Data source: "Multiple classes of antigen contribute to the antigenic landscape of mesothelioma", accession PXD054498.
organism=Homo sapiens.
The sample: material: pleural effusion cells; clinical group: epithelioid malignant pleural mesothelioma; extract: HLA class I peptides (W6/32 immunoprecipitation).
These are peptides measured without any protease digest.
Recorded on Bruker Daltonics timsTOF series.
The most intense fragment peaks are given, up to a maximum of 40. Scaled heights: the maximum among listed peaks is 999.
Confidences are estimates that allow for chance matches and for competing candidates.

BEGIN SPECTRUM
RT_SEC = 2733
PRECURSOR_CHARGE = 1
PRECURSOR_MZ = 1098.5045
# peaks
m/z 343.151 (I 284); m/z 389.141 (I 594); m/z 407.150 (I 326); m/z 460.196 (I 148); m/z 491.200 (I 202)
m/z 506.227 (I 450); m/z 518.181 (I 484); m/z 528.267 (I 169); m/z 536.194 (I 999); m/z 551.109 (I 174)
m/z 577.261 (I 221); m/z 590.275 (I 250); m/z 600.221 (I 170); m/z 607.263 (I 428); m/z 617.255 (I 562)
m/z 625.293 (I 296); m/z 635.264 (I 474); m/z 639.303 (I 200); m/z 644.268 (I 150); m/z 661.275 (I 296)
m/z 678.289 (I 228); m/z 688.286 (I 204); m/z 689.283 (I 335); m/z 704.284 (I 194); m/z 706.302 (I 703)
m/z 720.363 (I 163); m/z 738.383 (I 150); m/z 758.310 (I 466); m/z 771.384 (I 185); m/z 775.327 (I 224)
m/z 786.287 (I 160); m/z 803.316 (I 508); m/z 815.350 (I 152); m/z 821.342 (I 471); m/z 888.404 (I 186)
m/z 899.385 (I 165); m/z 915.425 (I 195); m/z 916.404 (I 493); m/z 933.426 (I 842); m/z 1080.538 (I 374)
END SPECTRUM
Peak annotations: b3 at 407.15, int. YNEV at 506.23, b4-H2O at 518.18, b4 at 536.19, a5 at 607.26, b5-H2O at 617.26, b5 at 635.26, b6-H2O at 688.29, b6-NH3 at 689.28, b6 at 706.30, b7-NH3 at 803.32, b8-H2O at 915.43, b8-NH3 at 916.40, b8 at 933.43
Best candidate: EYNEVANLF, 0.99
Molecular formula: C50H71N11O17
Theoretical neutral mass: 1097.5029 Da
Precursor mass error: -5.2 ppm
Explained intensity: 53%
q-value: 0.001
Taxon: Homo sapiens
Neutral mass: 1097.497 Da
Residues the ladder does not order: E1-N3, N7-L8